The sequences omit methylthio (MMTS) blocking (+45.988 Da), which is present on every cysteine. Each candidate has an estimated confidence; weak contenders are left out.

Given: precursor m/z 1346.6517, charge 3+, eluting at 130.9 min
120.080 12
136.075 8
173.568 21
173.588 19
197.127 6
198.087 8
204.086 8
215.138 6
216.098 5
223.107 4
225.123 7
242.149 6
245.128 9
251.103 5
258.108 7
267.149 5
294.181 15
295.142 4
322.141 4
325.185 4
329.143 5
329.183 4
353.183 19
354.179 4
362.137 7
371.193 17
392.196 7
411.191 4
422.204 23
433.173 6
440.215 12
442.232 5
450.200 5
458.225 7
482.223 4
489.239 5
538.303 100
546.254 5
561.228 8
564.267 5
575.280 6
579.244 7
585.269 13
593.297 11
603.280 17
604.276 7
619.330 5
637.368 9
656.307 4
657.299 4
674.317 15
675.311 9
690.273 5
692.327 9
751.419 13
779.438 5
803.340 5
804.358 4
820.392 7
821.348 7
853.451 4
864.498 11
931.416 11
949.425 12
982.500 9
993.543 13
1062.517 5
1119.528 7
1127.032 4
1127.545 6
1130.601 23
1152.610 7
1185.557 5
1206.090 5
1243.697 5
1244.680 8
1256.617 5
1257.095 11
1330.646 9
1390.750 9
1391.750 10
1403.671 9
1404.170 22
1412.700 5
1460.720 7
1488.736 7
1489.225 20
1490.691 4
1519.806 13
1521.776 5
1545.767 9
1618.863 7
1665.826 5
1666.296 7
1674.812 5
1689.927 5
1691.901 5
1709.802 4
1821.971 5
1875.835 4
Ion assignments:
120.080 imm. F
136.075 imm. Y
197.127 internal VP
198.087 internal QS-H2O
215.138 a_2
216.098 internal QS
223.107 internal SY-CO
225.123 b_2-H2O
242.149 internal LQ
245.128 internal PF
251.103 internal SY
258.108 internal QE
267.149 internal FF-CO
294.181 y_2
295.142 internal FF
322.141 internal SYA
329.183 internal LQS
353.183 b_3-H2O
371.193 b_3
392.196 internal PFF
440.215 b_4-H2O
442.232 internal AQEI
450.200 internal QSYA
458.225 b_4
538.303 y_4
603.280 b_5-H2O
637.368 y_5
674.317 b_6-H2O
675.311 b_6-NH3
692.327 b_6
751.419 y_6
820.392 b_7
864.498 y_7
931.416 b_8-H2O
949.425 b_8
993.543 y_8
1062.517 b_9
1119.528 b_10
1127.032 y_19^2+
1130.601 y_9
1206.090 y_21^2+
1243.697 y_10
1256.617 y_22^2+
1390.750 y_11
1391.750 y_11 M+1
1403.671 y_24^2+
1404.170 y_24^2+ M+1
1488.736 y_26^2+
1489.225 y_26^2+ M+1
1519.806 y_12
1618.863 y_13
1689.927 y_14
Proposed sequence: ELQSYAQEIGIFFTASGMDEMAVEFLHELNVPFFK - very high
Monoisotopic mass: 4036.9267 Da
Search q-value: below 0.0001
Species: Mus musculus
Precursor neutral mass: 4036.933 Da
Order taken from the database: E1-Q3, Y5-A6, A15-S16, G17-M21, P32-F33, F34-K35

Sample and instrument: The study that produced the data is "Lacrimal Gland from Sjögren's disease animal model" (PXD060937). This sample is of Mus musculus origin. Recorded for this sample: material: lacrimal gland; strain: NOR/LtJ (NOD-derived); health: Sjögren's disease model (dry eye); time: 38 weeks of age; extract: urea lysate, S-Trap tryptic digest. Enzyme: trypsin. Acquisition details: instrument Orbitrap Fusion ETD, fragmentation HCD.